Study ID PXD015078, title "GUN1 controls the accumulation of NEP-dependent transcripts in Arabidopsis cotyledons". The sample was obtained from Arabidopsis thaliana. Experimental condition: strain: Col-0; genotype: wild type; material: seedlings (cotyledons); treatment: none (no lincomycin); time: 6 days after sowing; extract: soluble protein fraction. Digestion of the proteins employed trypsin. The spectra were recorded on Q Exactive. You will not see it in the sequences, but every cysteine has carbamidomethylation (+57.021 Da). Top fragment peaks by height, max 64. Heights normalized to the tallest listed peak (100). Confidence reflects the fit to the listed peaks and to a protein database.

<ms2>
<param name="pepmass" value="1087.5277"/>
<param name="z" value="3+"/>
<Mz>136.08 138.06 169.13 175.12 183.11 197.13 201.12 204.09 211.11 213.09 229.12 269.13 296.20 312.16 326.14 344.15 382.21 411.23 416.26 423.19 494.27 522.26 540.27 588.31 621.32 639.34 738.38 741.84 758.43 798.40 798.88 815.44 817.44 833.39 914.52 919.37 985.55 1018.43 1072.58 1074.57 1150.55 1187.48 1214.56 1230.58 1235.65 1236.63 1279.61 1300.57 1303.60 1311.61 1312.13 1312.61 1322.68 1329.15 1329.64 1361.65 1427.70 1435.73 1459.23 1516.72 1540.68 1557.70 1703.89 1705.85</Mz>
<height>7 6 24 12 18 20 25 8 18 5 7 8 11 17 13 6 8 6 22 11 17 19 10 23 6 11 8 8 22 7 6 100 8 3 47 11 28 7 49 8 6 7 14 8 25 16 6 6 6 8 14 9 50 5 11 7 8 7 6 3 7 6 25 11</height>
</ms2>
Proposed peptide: EVDPVVYNM(ox)LHEDPGNISYSAVGGLGDQIR
Reliability: 99%
Could also be: none
Mods: oxidation on M9 | Calculated monoisotopic mass: 3259.5456 Da | Precursor error: +4.8 ppm | Share of listed intensity explained: 74% | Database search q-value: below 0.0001 | Measured neutral mass: 3259.561 Da
Interpreted peaks: 175.12 [y1]; 416.26 [y3]; 588.31 [y5]; 758.43 [y7]; 815.44 [y8]; 914.52 [y9]; 985.55 [y10]; 1072.58 [y11]; 1235.65 [y12]; 1322.68 [y13]; 1703.89 [y17]; 1311.61 [y24^2+]; 1459.23 [y27^2+]; 1516.72 [y28^2+]; 229.12 [b2]; 344.15 [b3]; 540.27 [b5]; 639.34 [b6]; 1557.70 [b13]; 211.11 [b2-H2O]; 326.14 [b3-H2O]; 423.19 [b4-H2O]; 522.26 [b5-H2O]; 621.32 [b6-H2O]; 1540.68 [b13-NH3]; 1214.56 [b22-H2O^2+]; 201.12 [a2]; 169.13 [internal-PV-CO]; 197.13 [internal-PV]; 213.09 [internal-DP]; 269.13 [internal-PGN]; 296.20 [internal-PVV]; 312.16 [internal-VDP]; 382.21 [internal-PGNI]; 411.23 [internal-VDPV]; 136.08 [immonium Y]